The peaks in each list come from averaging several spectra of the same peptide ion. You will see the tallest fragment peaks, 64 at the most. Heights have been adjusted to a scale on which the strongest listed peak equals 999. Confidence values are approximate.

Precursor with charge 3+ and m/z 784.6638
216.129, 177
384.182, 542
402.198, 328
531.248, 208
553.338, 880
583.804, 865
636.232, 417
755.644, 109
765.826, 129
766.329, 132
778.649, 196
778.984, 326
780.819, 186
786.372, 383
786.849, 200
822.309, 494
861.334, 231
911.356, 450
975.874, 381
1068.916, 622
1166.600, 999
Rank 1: SKWETC[Carbamidomethyl]SEAVNTHWGDC[Carbamidomethyl]ER - very likely, 90%
PTMs: carbamidomethylation on C6 and carbamidomethylation on C17
Calculated monoisotopic mass: 2350.9695 Da
Bond coverage: 7 of 18
Labelled peaks:
636.232 y5
822.309 y6
780.819 y13++
911.356 y15++
975.874 y16++
1068.916 y17++
755.644 y18+++
216.129 b2
531.248 b4
765.826 b13++
778.649 precursor-H2O+++
778.984 precursor-NH3+++
766.329 b13++ iso1

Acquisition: Sample: Zea mays. The spectra were recorded with CID fragmentation.